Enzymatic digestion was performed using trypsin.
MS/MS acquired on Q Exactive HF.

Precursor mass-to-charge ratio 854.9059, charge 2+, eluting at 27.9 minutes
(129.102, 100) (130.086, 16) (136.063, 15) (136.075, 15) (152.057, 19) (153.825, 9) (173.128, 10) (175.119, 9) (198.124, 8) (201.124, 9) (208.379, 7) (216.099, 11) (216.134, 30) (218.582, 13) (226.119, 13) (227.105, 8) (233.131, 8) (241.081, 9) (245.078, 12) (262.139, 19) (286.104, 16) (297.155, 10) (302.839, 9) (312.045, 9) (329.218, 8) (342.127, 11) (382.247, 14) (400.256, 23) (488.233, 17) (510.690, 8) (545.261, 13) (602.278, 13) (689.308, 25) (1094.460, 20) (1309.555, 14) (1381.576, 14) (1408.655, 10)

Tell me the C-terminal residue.
Lysine (K).

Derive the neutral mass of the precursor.
Mass (neutral) 1707.797 Da, computed as (m/z − 1.00728) × 2.

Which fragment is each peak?
262.139 is y2 +DK | 488.233 is y4 +PE | 545.261 is y5 +G | 602.278 is y6 +G | 689.308 is y7 +S | 1094.460 is y10 +FEE | 1309.555 is y12 +SQ | 201.124 is b2 +IS | 329.218 is b3 +K | 400.256 is b4 +A | 129.102 is y1-H2O | 130.086 is y1-NH3 | 382.247 is b4-H2O | 173.128 is a2 | 342.127 is int PED

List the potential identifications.
ISKASQFEESGGPEDK - near certain, 99%

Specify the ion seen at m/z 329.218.
m/z 329.218 is assigned as b3, that is, the first 3 residues (ISK), charge 1+.